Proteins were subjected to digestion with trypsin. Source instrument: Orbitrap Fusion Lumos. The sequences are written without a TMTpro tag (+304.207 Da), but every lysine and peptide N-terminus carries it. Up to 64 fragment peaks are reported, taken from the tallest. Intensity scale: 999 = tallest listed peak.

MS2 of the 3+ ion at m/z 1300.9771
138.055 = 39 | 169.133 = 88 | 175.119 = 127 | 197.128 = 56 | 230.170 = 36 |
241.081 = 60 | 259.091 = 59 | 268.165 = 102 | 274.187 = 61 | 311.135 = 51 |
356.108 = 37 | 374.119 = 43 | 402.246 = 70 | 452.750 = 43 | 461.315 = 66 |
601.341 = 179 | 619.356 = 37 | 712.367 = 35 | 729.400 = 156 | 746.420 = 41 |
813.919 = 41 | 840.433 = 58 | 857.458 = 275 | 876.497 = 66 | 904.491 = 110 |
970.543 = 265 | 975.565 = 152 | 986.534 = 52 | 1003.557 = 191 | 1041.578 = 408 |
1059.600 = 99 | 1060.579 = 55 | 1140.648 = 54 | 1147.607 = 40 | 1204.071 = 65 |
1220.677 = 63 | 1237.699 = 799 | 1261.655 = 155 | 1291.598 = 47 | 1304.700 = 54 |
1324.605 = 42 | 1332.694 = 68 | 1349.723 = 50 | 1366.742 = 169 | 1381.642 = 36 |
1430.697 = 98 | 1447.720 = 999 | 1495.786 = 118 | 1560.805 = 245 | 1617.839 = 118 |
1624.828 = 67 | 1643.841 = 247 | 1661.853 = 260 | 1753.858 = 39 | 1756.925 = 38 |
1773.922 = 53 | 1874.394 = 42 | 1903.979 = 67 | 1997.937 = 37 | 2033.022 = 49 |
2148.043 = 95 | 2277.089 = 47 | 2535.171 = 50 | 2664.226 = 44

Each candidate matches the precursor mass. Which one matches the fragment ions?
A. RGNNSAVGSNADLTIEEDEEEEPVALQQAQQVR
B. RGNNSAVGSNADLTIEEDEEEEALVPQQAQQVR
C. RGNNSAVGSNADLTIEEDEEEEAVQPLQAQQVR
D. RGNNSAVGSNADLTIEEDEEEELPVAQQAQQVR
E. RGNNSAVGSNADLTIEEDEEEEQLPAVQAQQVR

A.

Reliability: 0.99
Peak assignments:
* 169.13 = int. PV-CO
* 175.12 = y1
* 197.13 = int. PV
* 241.08 = int. EE-H2O
* 259.09 = int. EE
* 268.17 = int. PVA
* 274.19 = y2
* 356.11 = int. EED-H2O
* 374.12 = int. EED
* 402.25 = y3
* 452.75 = b6^2
* 461.32 = b1
* 601.34 = y5
* 619.36 = y11^2
* 712.37 = y6-NH3
* 729.40 = y6
* 746.42 = b4
* 840.43 = y7-NH3
* 857.46 = y7
* 876.50 = a6
* 904.49 = b6
* 970.54 = y8
* 975.57 = a7
* 986.53 = b7-NH3
* 1003.56 = b7
* 1041.58 = y9
* 1060.58 = b8
* 1140.65 = y10
* 1147.61 = b9
* 1220.68 = y11-NH3
* 1237.70 = y11
* 1261.66 = b10
* 1304.70 = a11
* 1332.69 = b11
* 1349.72 = y12-NH3
* 1366.74 = y12
* 1447.72 = b12
* 1495.79 = y13
* 1560.81 = b13
* 1624.83 = y14
* 1643.84 = b14-H2O
* 1661.85 = b14
* 1753.86 = y15
* 1756.93 = b15-H2O
* 1903.98 = b16
* 1997.94 = y17
* 2033.02 = b17
* 2148.04 = b18
* 2277.09 = b19
* 2535.17 = b21
* 2664.23 = b22